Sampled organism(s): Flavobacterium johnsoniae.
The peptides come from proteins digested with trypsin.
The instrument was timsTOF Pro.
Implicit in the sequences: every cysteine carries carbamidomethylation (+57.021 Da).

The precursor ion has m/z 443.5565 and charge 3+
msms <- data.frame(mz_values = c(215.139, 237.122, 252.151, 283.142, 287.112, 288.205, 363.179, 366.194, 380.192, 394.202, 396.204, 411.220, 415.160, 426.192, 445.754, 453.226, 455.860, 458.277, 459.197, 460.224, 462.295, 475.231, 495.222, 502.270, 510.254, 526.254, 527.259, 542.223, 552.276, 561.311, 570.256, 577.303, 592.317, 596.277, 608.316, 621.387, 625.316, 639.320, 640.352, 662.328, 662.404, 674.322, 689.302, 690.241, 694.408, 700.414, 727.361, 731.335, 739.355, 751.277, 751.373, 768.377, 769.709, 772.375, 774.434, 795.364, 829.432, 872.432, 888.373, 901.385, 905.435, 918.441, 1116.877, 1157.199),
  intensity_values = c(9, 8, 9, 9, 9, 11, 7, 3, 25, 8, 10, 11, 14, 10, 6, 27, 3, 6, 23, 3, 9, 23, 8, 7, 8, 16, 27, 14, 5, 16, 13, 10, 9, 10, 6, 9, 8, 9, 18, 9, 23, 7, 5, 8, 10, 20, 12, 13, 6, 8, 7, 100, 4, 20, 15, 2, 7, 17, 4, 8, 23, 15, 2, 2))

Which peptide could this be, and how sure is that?
YFLHEIDTYK, probability 98%

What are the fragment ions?
a2	283.142
internal LHE	380.192
y3-NH3	394.202
y3	411.220
y7^2	453.226
internal HEID	495.222
b8^2	510.254
y4	526.254
y6	768.377
y7	905.435
b7	918.441